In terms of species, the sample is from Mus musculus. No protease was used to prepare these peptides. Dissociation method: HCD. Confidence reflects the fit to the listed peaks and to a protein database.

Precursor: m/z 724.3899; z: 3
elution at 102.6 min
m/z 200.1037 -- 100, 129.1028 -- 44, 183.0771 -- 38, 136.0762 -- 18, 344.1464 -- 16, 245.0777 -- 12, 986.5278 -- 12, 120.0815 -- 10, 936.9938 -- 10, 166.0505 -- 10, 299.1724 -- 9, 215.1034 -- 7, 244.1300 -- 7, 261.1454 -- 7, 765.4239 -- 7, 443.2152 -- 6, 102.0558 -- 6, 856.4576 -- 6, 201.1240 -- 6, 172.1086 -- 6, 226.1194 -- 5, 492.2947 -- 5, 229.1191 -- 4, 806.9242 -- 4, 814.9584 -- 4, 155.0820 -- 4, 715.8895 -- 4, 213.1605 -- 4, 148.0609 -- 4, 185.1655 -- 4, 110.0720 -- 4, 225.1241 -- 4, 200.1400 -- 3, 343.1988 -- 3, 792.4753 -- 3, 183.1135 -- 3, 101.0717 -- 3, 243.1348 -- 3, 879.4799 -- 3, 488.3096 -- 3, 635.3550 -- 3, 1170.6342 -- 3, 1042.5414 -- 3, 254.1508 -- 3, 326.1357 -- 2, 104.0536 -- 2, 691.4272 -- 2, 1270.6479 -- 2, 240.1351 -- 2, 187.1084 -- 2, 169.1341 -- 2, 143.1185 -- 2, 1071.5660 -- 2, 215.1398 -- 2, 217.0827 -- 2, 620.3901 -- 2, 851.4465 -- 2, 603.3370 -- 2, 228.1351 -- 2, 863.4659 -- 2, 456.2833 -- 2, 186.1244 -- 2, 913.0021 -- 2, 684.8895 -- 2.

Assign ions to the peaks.
148.06 y1, 261.15 y2, 488.31 y4, 603.34 y5, 715.89 y12^2+, 765.42 y13^2+, 814.96 y14^2+, 879.48 y15^2+, 936.99 y16^2+, 986.53 y17^2+, 200.10 b2, 299.17 b3, 243.13 y2-H2O, 183.08 b2-NH3, 172.11 a2, 185.17 internal VL-CO, 187.11 internal VD-CO, 200.14 internal QV-CO, 201.12 internal EV-CO, 213.16 internal VL, 215.10 internal VD, 217.08 internal DE-CO, 228.14 internal QV, 229.12 internal EV, 244.13 internal DK, 245.08 internal DE, 326.14 internal VDE-H2O, 343.20 internal VDK, 344.15 internal VDE, 443.22 internal VDEV, 456.28 internal DKVL, 101.07 immonium Q, 102.06 immonium E, 104.05 immonium M

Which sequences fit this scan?
1. AQVDEVVDIMRVNVDKVLE | confident

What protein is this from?
Vesicle-associated membrane protein 2 (Vamp2, P63044), residues 37 to 55.

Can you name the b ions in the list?
b2 and b3.